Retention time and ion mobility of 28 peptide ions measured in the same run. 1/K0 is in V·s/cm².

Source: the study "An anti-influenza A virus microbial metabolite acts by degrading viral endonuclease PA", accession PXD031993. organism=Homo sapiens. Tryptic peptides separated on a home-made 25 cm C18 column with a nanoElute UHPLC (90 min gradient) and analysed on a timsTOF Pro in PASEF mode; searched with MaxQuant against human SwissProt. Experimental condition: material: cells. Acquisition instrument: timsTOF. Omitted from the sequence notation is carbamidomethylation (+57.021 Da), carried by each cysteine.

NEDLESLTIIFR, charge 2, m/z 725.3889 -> 1/K0 1.004, RT 80.8 min
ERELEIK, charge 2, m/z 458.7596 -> 1/K0 0.823, RT 12.8 min
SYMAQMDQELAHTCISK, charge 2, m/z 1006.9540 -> 1/K0 1.248, RT 48.2 min
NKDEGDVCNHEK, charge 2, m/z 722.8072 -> 1/K0 0.960, RT 6.2 min
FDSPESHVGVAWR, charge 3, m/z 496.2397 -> 1/K0 0.775, RT 38.2 min
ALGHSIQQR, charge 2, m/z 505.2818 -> 1/K0 0.882, RT 7.7 min
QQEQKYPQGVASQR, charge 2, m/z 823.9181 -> 1/K0 1.059, RT 9.2 min
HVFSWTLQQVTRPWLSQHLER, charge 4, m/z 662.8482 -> 1/K0 0.928, RT 68.9 min
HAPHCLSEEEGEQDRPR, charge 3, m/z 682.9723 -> 1/K0 0.951, RT 7.6 min
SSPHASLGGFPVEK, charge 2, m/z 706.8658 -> 1/K0 0.999, RT 31.2 min
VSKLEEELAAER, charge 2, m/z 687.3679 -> 1/K0 0.994, RT 29.1 min
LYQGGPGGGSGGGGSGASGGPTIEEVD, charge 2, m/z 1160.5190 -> 1/K0 1.224, RT 40.9 min
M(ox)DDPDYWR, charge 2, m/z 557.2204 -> 1/K0 0.880, RT 27.4 min
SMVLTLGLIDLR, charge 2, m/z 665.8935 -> 1/K0 0.987, RT 84.2 min
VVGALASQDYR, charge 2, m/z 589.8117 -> 1/K0 0.930, RT 25.1 min
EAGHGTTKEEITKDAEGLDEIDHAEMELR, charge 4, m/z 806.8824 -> 1/K0 1.044, RT 46.2 min
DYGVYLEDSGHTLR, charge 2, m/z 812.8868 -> 1/K0 1.132, RT 42.4 min
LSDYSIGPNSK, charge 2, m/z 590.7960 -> 1/K0 0.910, RT 23.9 min
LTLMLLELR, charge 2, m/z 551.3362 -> 1/K0 0.893, RT 81.8 min
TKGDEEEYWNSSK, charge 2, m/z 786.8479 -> 1/K0 1.015, RT 15.7 min
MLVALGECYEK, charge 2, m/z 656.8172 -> 1/K0 0.990, RT 47.0 min
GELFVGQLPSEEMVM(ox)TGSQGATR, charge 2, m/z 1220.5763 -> 1/K0 1.292, RT 64.4 min
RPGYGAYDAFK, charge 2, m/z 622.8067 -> 1/K0 0.980, RT 25.1 min
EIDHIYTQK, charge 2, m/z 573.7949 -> 1/K0 0.896, RT 14.4 min
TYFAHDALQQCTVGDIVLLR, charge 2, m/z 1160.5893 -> 1/K0 1.310, RT 69.1 min
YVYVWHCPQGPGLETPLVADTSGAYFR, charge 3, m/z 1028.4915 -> 1/K0 1.062, RT 75.9 min
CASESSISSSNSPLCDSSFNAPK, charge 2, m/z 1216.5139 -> 1/K0 1.264, RT 41.4 min
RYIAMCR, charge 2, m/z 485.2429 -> 1/K0 0.841, RT 11.6 min